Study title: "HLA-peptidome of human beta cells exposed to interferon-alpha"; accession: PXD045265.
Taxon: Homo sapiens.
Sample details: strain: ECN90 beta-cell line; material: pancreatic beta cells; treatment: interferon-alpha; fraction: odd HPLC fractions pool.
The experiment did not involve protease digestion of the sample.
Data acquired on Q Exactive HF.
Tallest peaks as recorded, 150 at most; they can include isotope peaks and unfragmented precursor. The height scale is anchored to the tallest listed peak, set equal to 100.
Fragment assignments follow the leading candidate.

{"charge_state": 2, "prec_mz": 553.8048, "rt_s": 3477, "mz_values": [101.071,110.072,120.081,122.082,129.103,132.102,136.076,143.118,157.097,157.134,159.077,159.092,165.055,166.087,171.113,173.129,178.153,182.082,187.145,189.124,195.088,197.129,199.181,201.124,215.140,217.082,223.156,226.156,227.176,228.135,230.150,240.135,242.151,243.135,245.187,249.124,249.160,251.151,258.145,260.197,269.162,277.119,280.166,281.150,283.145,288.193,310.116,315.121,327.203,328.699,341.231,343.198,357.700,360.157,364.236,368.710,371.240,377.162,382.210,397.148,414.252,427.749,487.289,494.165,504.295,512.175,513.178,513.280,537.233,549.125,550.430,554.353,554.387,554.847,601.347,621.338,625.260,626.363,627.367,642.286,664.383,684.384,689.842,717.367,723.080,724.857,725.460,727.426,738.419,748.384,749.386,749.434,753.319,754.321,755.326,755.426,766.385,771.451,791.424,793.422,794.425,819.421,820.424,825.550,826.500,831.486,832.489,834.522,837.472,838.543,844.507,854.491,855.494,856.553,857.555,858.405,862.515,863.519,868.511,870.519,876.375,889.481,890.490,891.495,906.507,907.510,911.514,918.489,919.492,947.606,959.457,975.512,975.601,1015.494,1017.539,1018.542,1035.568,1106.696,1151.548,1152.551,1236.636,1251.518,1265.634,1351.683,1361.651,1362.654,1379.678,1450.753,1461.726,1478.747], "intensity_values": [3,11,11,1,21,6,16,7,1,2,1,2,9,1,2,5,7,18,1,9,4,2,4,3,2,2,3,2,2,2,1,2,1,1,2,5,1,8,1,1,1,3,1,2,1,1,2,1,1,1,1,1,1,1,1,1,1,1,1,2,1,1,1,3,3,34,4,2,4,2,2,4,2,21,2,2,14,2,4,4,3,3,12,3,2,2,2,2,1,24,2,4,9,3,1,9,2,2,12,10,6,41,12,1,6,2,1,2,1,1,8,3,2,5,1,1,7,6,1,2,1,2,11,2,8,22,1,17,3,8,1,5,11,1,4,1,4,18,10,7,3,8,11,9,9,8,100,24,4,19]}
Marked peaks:
132.102 → y1 +L
189.124 → y2 +G
288.193 → y3 +V
766.385 → y7
1035.568 → y9 +LR
341.231 → b3 +ALR
504.295 → b4 +Y
601.347 → b5 +P
748.384 → b6 +M[Oxidation]
819.421 → b7 +A
918.489 → b8 +V
975.512 → b9 +G
171.113 → y2-H2O
684.384 → b6-CH4SO
755.426 → b7-CH4SO
854.491 → b8-CH4SO
911.514 → b9-CH4SO
157.134 → a2
791.424 → a7
890.490 → a8
136.076 → imm(Y)
749.386 → b6 M+1
820.424 → b7 M+1
855.494 → b8-CH4SO M+1
891.495 → a8 M+1
919.492 → b8 M+1
Best hit: ALRYPM[Oxidation]AVGL (prob. 99%)
Modifications: oxidation on M6
Precursor mass error: -0.3 ppm
Explained intensity: 23%
Protein's organism: Homo sapiens
Neutral mass: 1105.595 Da